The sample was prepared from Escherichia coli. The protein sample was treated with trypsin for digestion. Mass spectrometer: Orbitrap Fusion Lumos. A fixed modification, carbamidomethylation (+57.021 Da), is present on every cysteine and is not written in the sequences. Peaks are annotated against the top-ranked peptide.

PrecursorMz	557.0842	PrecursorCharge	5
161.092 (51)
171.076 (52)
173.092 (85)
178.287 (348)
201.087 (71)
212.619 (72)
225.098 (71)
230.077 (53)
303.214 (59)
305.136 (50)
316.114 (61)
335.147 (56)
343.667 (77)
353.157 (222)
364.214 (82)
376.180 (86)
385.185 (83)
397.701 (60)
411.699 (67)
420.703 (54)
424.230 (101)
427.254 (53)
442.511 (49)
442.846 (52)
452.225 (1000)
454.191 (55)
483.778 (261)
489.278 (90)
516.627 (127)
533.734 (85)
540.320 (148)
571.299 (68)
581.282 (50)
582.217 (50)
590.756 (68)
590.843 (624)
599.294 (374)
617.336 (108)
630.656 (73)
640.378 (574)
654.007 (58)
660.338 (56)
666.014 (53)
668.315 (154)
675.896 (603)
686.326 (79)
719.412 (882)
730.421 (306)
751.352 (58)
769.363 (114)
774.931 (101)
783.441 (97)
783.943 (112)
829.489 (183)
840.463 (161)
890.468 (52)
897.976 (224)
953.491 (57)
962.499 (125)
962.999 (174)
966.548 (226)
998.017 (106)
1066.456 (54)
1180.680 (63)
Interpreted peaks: {"b4+": 452.225, "y13++": 719.412, "y10++": 590.843, "y12++": 675.896, "y11++": 640.378, "b5+": 599.294, "y6+": 730.421, "y8++": 483.778, "y8+": 966.548, "y16++": 897.976, "b3+": 353.157, "y7+": 829.489, "y17++ iso1": 962.999, "y15++": 840.463, "b6-H2O+": 668.315, "y9++": 540.320, "y17++": 962.499, "b7-H2O+": 769.363, "y14++ iso1": 783.943, "y5+": 617.336, "y18++": 998.017, "a4+": 424.230, "y14-NH3++": 774.931, "y14++": 783.441, "y4+": 489.278, "internal TA": 173.092, "b7-H2O++": 385.185, "b6+": 686.326, "b6++": 343.667, "b2+": 225.098, "internal AE": 201.087, "a5+": 571.299, "y10+": 1180.680, "internal AED": 316.114, "y2+": 303.214, "y17-H2O++": 953.491, "b3-H2O+": 335.147, "b8-H2O++": 420.703, "internal DN": 230.077, "y11+++": 427.254, "b5-H2O+": 581.282}
Proposed peptide: HSQVFSTAEDNQSAVTIHVLQGERK
P(correct): 0.99
Lower-ranked matches: none in contention
Modifications: none; Molecular formula: C118H189N37O41; Bonds covered: 21 of 24; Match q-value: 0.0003; Protein: Chaperone protein DnaK (dnaK, P0A6Z0); Protein positions: 422-446; Precursor neutral mass: 2780.385 Da